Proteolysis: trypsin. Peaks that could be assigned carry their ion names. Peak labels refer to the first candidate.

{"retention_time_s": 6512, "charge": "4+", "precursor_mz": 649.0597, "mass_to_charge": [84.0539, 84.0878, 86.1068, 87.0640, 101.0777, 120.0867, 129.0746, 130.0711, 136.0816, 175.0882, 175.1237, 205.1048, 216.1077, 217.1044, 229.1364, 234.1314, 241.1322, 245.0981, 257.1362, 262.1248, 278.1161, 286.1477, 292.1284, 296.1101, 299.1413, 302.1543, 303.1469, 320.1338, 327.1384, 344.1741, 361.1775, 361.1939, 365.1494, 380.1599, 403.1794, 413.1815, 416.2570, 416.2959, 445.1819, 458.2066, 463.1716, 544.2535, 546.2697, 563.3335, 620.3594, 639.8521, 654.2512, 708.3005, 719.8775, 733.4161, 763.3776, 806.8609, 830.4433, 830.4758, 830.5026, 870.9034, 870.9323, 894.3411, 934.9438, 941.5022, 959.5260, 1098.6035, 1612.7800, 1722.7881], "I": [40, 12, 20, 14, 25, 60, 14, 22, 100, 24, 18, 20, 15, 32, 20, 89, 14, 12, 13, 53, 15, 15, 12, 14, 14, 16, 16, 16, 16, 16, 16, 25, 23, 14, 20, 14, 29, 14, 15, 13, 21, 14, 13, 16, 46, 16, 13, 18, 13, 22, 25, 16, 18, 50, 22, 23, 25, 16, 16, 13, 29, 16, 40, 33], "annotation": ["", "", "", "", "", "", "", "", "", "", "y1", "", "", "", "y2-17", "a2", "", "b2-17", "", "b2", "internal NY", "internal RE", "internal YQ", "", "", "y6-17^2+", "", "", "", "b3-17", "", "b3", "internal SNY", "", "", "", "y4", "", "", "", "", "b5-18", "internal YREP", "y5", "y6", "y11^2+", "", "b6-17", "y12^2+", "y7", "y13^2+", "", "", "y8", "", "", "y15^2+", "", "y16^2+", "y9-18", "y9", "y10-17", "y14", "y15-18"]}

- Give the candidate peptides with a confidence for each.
  NFVSNYQQSSC[Carbamidomethyl]YREPLGFGIAR
P(correct): 0.99
Lower-ranked matches: -

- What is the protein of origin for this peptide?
  2,3,4,5-tetrahydropyridine-2,6-carboxylate N-succinyltransferase (F7218_07465, A0A1Q2QF66, Helicobacter pylori), residues 7 to 28.

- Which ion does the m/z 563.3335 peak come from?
  At m/z 563.3335: y5, corresponding to the last 5 residues (FGIAR), charge 1+.

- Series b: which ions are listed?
  b2 and b3.

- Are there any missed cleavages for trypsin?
  missed=1; after R13.